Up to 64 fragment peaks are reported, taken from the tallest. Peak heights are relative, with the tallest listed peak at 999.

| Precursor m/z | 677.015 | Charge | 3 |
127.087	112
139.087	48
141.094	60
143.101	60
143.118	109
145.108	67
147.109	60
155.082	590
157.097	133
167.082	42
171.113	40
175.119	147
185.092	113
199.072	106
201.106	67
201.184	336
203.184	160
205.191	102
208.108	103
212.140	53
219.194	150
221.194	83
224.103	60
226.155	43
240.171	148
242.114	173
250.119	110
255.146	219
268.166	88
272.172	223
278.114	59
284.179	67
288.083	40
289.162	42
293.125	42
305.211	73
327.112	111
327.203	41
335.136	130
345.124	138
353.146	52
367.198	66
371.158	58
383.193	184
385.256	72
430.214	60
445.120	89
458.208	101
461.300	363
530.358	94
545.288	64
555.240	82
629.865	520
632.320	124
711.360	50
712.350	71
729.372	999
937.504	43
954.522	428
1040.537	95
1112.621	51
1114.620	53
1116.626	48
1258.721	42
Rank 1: [+42.0106]-SSPGIDGDPK[+304.2054]PSC[+57.0215]LPR - 0.99
Modified residues: acetylation on the N-terminus, an iTRAQ 8-plex tag on K10 and carbamidomethylation on C13 | Chemical formula: C79[13C]7H141N24[15N]O29S | Share of listed intensity explained: 45% | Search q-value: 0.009 | Source protein: F-box/LRR-repeat protein 16 (Fbxl16, Q5MJ12) | Position in protein: 2-17 | Neutral mass: 2028.023 Da
Ions assigned: {"175.119": "y1", "199.072": "b2-18", "224.103": "internal SPG-18", "242.114": "internal SPG", "255.146": "y2-17", "268.166": "internal PGI", "272.172": "y2", "288.083": "internal DGD", "305.211": "tag ion", "327.112": "internal PSC[+57.0215]-18", "345.124": "internal PSC[+57.0215]", "353.146": "b4-18", "371.158": "b4", "383.193": "internal PGID", "385.256": "y3", "458.208": "internal PSC[+57.0215]L", "545.288": "y4", "555.240": "internal PGIDGD", "629.865": "y8(2+)", "632.320": "y5", "711.360": "y6-18", "712.350": "y6-17", "729.372": "y6", "1258.721": "y8"}

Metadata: The origin of the sample is Rattus rattus. Sample conditions: material: INS-1E insulinoma cells; strain: INS-1E. The sample was digested using trypsin. Note that the data were acquired on LTQ Orbitrap Velos with HCD fragmentation.